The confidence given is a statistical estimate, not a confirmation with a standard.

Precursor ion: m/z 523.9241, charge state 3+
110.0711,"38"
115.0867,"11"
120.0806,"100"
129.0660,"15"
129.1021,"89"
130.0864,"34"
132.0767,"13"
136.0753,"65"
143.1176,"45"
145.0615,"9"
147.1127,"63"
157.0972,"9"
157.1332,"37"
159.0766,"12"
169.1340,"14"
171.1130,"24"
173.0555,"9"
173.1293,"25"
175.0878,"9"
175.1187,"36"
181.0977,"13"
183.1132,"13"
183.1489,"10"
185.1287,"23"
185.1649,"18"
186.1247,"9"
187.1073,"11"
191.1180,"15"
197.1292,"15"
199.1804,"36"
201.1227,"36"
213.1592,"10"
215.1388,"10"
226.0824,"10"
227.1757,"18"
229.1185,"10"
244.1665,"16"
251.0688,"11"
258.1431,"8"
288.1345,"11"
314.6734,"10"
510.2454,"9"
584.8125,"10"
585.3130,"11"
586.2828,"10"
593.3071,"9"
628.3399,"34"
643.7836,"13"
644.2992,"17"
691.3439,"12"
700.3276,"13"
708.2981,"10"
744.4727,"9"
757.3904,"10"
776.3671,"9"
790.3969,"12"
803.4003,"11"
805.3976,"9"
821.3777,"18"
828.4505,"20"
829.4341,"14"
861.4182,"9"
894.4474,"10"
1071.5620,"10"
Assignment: GLIDYNFHC[+57.0215]FRK (confidence 0.90)
Mods: carbamidomethylation on C9
Explained intensity: 41%
Backbone bonds with an ion: 5 of 11
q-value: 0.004
Observed mass: 1568.750 Da
Residues the ladder does not order: G1-L2, Y5-N6, F7-R11
What each peak is:
ion	m/z
y1	147.11
y6	894.45
y8++	586.28
y9++	643.78
y10++	700.33
b2	171.11
y1-H2O	129.10
y1-NH3	130.09
b7-H2O	805.40
a2	143.12
immonium H	110.07
immonium F	120.08
immonium Y	136.08

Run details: Organisms in this study: Homo sapiens and Mus musculus. Experimental condition: strain: C57BL/6; material: cerebellum; genotype: Sacs knockout; extract: whole tissue lysate (8 M urea); method: Orbitrap Exploris 480. The digestion used trypsin. Fragmentation by HCD.